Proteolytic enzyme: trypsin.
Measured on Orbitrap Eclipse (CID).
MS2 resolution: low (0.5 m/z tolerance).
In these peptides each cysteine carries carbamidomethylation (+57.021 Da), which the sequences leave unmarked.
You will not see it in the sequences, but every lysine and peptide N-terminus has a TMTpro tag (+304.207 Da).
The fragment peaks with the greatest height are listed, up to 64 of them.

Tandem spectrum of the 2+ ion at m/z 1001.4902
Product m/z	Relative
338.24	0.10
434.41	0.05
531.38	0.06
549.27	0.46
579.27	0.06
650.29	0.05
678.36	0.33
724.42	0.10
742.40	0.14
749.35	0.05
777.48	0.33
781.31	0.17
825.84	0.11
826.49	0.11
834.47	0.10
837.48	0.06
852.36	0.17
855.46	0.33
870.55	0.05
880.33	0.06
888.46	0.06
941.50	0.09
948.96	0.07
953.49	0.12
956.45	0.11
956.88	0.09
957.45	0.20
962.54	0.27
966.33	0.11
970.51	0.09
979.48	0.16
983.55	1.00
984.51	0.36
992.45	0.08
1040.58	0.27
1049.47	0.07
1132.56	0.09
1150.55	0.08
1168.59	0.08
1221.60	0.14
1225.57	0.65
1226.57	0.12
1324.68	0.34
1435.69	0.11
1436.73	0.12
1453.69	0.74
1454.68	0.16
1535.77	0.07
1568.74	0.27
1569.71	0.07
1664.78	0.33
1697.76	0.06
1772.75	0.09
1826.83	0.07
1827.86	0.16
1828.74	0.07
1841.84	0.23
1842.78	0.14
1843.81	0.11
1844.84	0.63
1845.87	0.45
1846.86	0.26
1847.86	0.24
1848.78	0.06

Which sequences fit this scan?
- EDEVGQSTAGGTVEYR: 99%

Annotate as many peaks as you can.
y2+ 338.24 | y6+ 724.42 | y7+ 781.31 | y8+ 852.36 | y9+ 953.49 | y10+ 1040.58 | y11+ 1168.59 | y12+ 1225.57 | y13+ 1324.68 | y14+ 1453.69 | y15+ 1568.74 | b1+ 434.41 | b2+ 549.27 | b3+ 678.36 | b4+ 777.48 | b5+ 834.47 | b6+ 962.54 | b7+ 1049.47 | b8+ 1150.55 | b9+ 1221.60 | b12+ 1436.73 | b13+ 1535.77 | b14+ 1664.78 | b15+ 1827.86 | y14-H2O+ 1435.69 | b2-H2O+ 531.38 | b8-H2O+ 1132.56 | a4+ 749.35 | prec-H2O++ 992.45 | y12+ isotope 1226.57 | y14+ isotope 1454.68 | y15+ isotope 1569.71 | b15+ isotope 1828.74

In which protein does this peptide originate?
Viral protein TPX (KY5_3329c, A0A291QA24), residues 679 to 694.